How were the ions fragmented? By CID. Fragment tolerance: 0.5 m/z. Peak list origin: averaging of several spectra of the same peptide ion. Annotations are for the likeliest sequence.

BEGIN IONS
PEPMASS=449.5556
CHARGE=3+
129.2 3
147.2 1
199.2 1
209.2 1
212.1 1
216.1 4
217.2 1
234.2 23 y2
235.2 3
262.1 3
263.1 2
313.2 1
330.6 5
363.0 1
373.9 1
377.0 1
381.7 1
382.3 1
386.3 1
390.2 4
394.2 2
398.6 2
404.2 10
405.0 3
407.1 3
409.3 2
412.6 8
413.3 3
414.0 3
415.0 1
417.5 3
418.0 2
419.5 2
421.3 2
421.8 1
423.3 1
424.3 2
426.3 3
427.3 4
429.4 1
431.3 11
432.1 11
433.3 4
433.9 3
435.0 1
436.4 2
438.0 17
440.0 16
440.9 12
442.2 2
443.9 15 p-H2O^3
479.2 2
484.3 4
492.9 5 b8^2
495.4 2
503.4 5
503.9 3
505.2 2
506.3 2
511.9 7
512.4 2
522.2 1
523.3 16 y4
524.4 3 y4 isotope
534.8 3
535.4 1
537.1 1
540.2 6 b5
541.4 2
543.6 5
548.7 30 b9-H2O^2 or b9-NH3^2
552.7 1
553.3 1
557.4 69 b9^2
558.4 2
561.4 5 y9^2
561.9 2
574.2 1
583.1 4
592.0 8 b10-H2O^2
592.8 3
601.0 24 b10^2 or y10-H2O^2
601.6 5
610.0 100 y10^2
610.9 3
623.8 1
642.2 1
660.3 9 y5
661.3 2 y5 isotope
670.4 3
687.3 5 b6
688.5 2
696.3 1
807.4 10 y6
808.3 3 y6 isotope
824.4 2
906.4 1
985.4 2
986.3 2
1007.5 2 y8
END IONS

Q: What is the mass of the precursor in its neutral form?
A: From (m/z − 1.00728) × 3 we get 1345.645 Da.

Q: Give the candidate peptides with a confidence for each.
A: KPNTVFHC(cam)ESK
Probability: 0.99

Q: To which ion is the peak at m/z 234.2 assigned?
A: The peak at m/z 234.2 is the ion y2, which here means the last 2 residues (SK), charge 1+.

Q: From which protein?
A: GrpE protein homolog, mitochondrial (mge1, O43047), residues 192 to 202.